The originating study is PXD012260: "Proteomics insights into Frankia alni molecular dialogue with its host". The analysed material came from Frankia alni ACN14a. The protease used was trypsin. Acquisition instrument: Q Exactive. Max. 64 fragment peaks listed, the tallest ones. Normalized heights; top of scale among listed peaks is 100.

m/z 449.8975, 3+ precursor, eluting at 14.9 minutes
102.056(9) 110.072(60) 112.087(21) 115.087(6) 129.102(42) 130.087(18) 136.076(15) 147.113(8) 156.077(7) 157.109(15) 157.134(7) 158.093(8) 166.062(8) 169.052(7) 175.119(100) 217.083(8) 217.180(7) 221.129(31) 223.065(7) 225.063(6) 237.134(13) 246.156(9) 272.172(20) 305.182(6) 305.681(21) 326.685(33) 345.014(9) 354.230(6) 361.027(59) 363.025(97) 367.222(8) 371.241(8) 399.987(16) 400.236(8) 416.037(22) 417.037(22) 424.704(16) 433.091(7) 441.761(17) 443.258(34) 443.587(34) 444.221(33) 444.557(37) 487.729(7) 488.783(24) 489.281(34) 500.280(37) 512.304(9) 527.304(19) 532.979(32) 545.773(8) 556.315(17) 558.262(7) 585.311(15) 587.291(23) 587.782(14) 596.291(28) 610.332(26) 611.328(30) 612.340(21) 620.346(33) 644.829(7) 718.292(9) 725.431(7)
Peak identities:
175.119: y1
424.704: y6^2+
545.773: y8^2+
596.291: y9^2+
371.241: b3
500.280: b4
587.291: b9^2+
157.109: y1-18
158.093: y1-17
558.262: y4-17
718.292: y5-17
587.782: y9-17^2+
444.221: precursor-17^3+
102.056: E immonium
112.087: R-17 immonium
444.557: precursor-17^3+ isotope
What it could be:
- RTIEIC[+57.0215]ERDR (confidence 0.99)
Precursor error: -1.3 ppm; Bonds covered: 5 of 9; From protein: Polysaccharide biosynthesis protein with aminopeptidase-like domain (FRAAL6242, Q0RCG0); Position in protein: 382-391; Residues the ladder does not order: I5-D9